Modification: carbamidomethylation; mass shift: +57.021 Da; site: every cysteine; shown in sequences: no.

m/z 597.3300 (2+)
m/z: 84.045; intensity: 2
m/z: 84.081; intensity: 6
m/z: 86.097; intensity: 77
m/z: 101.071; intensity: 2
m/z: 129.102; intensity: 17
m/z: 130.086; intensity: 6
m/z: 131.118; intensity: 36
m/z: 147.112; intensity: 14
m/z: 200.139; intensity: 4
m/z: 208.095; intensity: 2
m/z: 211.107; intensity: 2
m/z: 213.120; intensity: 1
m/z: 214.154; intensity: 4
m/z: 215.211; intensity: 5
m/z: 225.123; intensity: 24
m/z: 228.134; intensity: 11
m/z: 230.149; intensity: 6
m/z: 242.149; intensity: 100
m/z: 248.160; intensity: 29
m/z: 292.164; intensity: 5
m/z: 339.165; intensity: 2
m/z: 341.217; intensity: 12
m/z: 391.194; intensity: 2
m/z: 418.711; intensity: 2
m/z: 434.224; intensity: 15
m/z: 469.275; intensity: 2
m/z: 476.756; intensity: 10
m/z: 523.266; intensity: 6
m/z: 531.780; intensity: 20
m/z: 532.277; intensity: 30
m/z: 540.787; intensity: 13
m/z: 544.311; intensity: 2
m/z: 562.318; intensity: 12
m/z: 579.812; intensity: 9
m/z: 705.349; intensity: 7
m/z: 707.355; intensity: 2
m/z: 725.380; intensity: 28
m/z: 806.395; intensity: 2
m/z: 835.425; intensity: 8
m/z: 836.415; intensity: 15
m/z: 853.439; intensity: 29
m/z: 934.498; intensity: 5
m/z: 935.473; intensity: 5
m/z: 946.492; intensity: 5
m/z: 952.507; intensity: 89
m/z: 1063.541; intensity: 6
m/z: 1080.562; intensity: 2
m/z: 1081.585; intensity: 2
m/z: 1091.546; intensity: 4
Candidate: IQVQYKGETK
Confidence: confident, 99%
Formula: C53H88N14O17
Mass error: +0.2 ppm
Explained intensity: 89%
Bonds covered: 8 of 9
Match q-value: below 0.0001
Protein match: Heat shock 70 kDa protein cognate 4 (100114493, A0A7M6UWG2)
Organism: Nasonia vitripennis
Fragment annotation: y1 +K = 147.112 | y2 +T = 248.160 | y4 +GE = 434.224 | y5 +K = 562.318 | y6 +Y = 725.380 | y7 +Q = 853.439 | y8 +V = 952.507 | y8 2+ = 476.756 | y9 +Q = 1080.562 | y9 2+ = 540.787 | b2 +IQ = 242.149 | b3 +V = 341.217 | b4 +Q = 469.275 | b8 = 946.492 | y1-H2O = 129.102 | y1-NH3 = 130.086 | y2-H2O = 230.149 | y5-H2O = 544.311 | y7-H2O = 835.425 | y7-NH3 = 836.415 | y7-NH3 2+ = 418.711 | y8-H2O = 934.498 | y8-NH3 = 935.473 | y9-NH3 = 1063.541 | y9-H2O 2+ = 531.780 | y9-NH3 2+ = 532.277 | b2-NH3 = 225.123 | a2 = 214.154 | QV-CO internal = 200.139 | QV internal = 228.134 | YK internal = 292.164 | VQY internal = 391.194 | immonium E-H2O = 84.045 | immonium K-NH3 = 84.081 | immonium L/I = 86.097 | immonium Q = 101.071

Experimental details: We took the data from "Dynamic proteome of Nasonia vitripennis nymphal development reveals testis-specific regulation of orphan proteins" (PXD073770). Sample source (organism): Nasonia vitripennis. Peptides were generated by digestion with trypsin. These spectra were measured on Q Exactive HF.